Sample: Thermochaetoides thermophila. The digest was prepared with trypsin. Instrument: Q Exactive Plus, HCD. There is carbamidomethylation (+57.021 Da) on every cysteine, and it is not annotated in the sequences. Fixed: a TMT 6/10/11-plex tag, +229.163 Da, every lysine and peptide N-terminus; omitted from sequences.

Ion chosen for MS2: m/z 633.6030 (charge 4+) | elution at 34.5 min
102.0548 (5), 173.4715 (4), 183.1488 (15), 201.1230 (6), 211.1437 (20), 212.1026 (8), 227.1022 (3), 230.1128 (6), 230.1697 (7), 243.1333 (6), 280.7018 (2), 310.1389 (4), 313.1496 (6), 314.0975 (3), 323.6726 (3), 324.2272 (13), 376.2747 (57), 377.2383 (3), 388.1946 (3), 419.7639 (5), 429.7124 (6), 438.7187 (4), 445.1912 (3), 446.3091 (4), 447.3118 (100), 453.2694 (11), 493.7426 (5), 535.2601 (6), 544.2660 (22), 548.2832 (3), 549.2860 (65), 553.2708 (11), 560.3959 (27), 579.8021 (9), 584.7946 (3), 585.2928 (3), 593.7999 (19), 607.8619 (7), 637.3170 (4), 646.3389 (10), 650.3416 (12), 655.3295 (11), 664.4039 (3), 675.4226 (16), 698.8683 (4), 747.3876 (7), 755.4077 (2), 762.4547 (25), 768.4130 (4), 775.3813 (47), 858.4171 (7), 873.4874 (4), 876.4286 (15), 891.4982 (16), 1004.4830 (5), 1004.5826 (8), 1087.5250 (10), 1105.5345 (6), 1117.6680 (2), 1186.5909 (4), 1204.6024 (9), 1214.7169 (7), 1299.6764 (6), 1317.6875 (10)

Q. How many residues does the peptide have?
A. 19 residues in total.

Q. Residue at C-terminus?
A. Lysine, K.

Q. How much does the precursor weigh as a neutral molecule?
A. Taking the proton mass 1.00728 off the m/z and then multiplying by 4 gives 2530.383 Da.

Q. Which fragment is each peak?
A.
ion	m/z
y1	376.27
y2	447.31
y3	560.40
y3^2+	280.70
y4	675.42
y5	762.45
y6	891.50
y7	1004.58
y8	1117.67
y9	1214.72
y9^2+	607.86
y10^2+	664.40
b1	377.24
b3	549.29
b4	646.34
b5	775.38
b6	876.43
b7	1004.48
b8	1105.53
b9	1204.60
b10	1317.69
y6-18	873.49
b6-18	858.42
b8-18	1087.53
b9-18	1186.59
b10-18	1299.68
a5	747.39
int. LP-28	183.15
int. TV	201.12
int. LP	211.14
int. TQ-18	212.10
int. PE	227.10
int. TQ	230.11
int. LE	243.13
int. LPL	324.23
int. LESD	445.19
int. PLLE	453.27
int. PLLESD	655.33
imm E	102.05
intact tag	230.17

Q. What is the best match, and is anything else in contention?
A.
#1 FGDPETQTVLPLLESDLAK 0.99

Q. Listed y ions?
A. y1, y2, y3, y4, y5, y6, y7, y8, y9 and y10.

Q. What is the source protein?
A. Putative bifunctional purine biosynthetic protein (CTHT_0070180, G0SHI9, Chaetomium thermophilum), residues 294 to 312.